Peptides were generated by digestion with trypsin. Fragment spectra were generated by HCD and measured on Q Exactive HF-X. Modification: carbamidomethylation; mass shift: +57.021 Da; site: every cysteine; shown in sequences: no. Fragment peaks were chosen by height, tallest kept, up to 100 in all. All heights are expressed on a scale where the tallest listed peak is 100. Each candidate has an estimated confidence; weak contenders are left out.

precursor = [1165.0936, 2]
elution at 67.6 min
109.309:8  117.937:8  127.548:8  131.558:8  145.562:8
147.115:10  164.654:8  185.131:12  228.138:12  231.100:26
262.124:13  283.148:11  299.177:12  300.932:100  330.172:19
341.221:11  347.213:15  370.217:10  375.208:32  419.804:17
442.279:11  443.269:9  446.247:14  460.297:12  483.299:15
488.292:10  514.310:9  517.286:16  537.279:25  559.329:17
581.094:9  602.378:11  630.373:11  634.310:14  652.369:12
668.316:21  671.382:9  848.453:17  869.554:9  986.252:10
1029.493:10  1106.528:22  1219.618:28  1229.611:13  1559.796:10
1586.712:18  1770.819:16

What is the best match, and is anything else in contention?
FGGLIAALNQDSIDFVMSGM[Oxidation]VK - 90%

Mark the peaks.
y_1+ (147.12), y_5+ (537.28), y_6+ (668.32), y_9+ (1029.49), y_11+ (1229.61), y_14+ (1586.71), b_3+ (262.12), b_4+ (375.21), b_5+ (488.29), b_6+ (559.33), b_7+ (630.37), a_4+ (347.21), a_5+ (460.30), a_7+ (602.38), int GGL (228.14), int ALN (299.18), int GGLI (341.22), int AALN (370.22)

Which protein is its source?
ABC transporter substrate-binding protein (CNY62_03430, A0A291KJL6, Brochothrix thermosphacta), residues 86 to 107 (other genes whose proteins hold it: 1).